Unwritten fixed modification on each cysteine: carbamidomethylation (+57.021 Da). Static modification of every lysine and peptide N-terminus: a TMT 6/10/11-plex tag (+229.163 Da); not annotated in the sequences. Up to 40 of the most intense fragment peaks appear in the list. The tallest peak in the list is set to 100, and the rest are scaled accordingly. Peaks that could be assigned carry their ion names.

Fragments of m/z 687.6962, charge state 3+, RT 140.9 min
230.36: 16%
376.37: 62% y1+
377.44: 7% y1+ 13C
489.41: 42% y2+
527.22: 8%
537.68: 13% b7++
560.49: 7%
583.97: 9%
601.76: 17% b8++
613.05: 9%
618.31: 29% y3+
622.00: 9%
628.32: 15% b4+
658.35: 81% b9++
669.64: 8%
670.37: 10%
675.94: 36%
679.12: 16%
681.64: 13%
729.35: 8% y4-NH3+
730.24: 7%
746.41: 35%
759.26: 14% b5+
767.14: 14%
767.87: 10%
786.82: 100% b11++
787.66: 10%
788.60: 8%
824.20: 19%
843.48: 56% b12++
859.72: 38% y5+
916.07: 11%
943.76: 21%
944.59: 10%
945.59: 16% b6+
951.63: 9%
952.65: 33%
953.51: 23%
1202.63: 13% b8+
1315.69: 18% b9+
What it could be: {"DPEGMWEQIQELK": 0.99}
Mods: only the fixed ones
Elemental formula: C86[13C]8H147N19[15N]2O28S
Calculated mass: 2060.0654 Da
Precursor mass error: +0.7 ppm
Protein: Uncharacterized protein (PAPYR_8693, A0ABQ8UH72)
Protein positions: 46-58
Protein's organism: Paratrimastix pyriformis
Residues the ladder does not order: D1-G4

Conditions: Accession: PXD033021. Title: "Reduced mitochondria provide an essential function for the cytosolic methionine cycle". Material from Paratrimastix pyriformis was analysed. Recorded for this sample: material: cells; tmt channels: differential centrifugation subcellular fractions (LOPIT). The peptides come from proteins digested with trypsin. For these measurements the instrument was Orbitrap Fusion and fragmentation was done by CID. The fragment scans are low resolution (about ±0.5 m/z).